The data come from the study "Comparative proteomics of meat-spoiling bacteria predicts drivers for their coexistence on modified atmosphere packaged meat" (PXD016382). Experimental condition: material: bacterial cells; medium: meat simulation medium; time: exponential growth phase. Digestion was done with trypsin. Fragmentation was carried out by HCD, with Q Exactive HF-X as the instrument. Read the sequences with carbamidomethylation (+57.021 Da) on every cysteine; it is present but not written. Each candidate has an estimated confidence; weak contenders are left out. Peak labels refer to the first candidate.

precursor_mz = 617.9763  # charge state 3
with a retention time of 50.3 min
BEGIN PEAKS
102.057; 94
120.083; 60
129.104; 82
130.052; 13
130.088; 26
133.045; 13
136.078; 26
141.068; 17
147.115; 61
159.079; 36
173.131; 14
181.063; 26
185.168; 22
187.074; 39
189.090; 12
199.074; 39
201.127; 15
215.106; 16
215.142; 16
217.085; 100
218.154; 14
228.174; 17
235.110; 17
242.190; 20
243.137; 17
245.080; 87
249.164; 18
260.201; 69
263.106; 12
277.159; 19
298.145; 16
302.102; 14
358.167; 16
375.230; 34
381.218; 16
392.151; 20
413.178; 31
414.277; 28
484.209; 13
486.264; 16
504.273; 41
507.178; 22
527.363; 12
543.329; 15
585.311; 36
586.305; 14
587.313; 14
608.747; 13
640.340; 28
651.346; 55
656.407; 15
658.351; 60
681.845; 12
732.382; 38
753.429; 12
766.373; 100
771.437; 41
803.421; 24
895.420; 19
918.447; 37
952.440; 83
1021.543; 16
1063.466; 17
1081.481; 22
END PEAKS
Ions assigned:
m/z 147.12: y1+
m/z 260.20: y2+
m/z 375.23: y3+
m/z 504.27: y4+
m/z 651.35: y5+
m/z 766.37: y6+
m/z 895.42: y7+
m/z 952.44: y8+
m/z 1081.48: y9+
m/z 245.08: b2+
m/z 358.17: b3+
m/z 486.26: b4+
m/z 587.31: b5+
m/z 658.35: b6+
m/z 771.44: b7+
m/z 129.10: y1-H2O+
m/z 130.09: y1-NH3+
m/z 242.19: y2-H2O+
m/z 1063.47: y9-H2O+
m/z 640.34: b6-H2O+
m/z 753.43: b7-H2O+
m/z 217.09: a2+
m/z 159.08: internal-EG-CO
m/z 187.07: internal-EG
m/z 215.14: internal-EL-CO
m/z 235.11: internal-DF-CO
m/z 243.14: internal-EL
m/z 263.11: internal-DF
m/z 302.10: internal-GED
m/z 392.15: internal-EDF
m/z 414.28: internal-LKTA
m/z 507.18: internal-DFED
m/z 102.06: E immonium
m/z 120.08: F immonium
Assignment: DELKTALEGEDFEDIK [99%]
Calculated mass: 1850.8786 Da | Precursor mass error: +15.4 ppm | Bond coverage: 14 of 15 | Source protein: Chaperone protein DnaK (dnaK, A0A1D2KP24)
Apparently also in the isolation window: ESVDAFGFYAK, 2+, precursor 617.30. Ions: y2+ 218.15, y3+ 381.22, y5+ 585.31, y6+ 732.38, y7+ 803.42, y8+ 918.45